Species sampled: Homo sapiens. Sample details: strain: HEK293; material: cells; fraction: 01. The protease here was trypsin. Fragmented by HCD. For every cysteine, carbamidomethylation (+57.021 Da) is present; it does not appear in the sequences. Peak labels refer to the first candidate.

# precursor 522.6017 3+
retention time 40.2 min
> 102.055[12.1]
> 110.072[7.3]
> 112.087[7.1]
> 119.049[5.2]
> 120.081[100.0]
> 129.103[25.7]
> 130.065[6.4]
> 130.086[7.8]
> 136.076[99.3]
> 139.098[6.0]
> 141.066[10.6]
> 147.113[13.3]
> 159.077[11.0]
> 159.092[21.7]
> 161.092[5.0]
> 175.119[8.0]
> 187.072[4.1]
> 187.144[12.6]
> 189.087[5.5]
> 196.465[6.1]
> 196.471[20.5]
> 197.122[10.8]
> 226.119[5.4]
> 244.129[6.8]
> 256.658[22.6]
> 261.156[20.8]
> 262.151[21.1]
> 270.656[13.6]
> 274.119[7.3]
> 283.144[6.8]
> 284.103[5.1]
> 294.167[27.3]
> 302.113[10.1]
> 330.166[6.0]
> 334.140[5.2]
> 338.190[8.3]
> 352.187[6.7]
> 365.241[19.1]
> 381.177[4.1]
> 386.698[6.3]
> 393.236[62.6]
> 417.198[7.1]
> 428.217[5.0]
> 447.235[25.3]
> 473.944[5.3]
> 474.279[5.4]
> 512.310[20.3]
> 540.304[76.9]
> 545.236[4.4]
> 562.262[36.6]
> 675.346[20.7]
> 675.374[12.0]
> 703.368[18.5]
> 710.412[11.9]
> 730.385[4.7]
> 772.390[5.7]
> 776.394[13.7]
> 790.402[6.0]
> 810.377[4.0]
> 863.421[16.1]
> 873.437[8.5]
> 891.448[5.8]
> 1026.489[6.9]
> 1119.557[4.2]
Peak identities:
110.072: imm(H)
112.087: imm(R-NH3)
120.081: imm(F)
129.103: y1-H2O
130.086: y1-NH3
136.076: imm(Y)
147.113: y1
159.092: imm(W)
161.092: ST-CO internal
189.087: ST internal
197.122: b3++
244.129: y2-NH3
261.156: y2
270.656: b4++
274.119: DW-CO internal
294.167: b2
302.113: DW internal
330.166: TID internal
352.187: b5++
365.241: a3
386.698: b6-H2O++
393.236: b3
417.198: STID internal
447.235: y3
512.310: a4
540.304: b4
545.236: y4-NH3
562.262: y4
675.346: y5
675.374: a5
703.368: b5
772.390: b6-H2O
776.394: y6
790.402: b6
863.421: y7
873.437: b7-H2O
891.448: b7
1026.489: y8
1119.557: b9
Plausible peptides:
- RHVFYSTIDWNK 99%
Modifications: none
Chemical formula: C73H104N20O19
Matched intensity: 78%
Bond coverage: 10 of 11
Neutral mass: 1564.783 Da